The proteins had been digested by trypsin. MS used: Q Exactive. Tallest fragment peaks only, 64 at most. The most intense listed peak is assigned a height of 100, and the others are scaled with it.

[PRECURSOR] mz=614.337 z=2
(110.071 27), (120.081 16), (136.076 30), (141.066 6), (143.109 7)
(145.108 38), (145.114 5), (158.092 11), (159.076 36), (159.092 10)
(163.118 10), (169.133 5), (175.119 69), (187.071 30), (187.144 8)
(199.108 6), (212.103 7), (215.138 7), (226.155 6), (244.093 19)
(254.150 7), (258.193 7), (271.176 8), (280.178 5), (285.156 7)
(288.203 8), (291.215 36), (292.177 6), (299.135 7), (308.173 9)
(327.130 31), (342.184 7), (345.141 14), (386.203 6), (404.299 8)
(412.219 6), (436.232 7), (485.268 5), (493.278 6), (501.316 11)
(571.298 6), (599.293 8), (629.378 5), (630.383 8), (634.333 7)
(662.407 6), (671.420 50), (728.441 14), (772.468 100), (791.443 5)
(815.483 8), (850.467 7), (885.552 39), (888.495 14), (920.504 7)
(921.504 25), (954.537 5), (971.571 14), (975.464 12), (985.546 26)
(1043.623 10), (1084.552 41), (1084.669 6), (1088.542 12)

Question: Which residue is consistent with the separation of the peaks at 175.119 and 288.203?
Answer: The difference is 113.084, which corresponds to leucine or isoleucine (L/I), residue mass 113.084.

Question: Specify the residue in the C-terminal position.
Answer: It is arginine (R).

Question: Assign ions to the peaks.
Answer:
y1 +R: 175.119
y2 +I: 288.203
y5 +PML: 629.378
y8 +AGY: 920.504
b1 +[iTRAQ4plex]-Y: 308.173
b3 +AG: 436.232
b4 +Y: 599.293
y1-NH3: 158.092
y2-NH3: 271.176
a1: 280.178
a4: 571.298
immonium Y: 136.076
intact tag: 145.108

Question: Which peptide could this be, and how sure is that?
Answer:
1) [iTRAQ4plex]-YAGYPMLIR (95%)

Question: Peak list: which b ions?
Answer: b1, b3 and b4.

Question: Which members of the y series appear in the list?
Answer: y1, y2, y5 and y8.

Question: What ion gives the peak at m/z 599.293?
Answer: mz=599.293; ion=b4; description=the first 4 residues (YAGY), charge 1+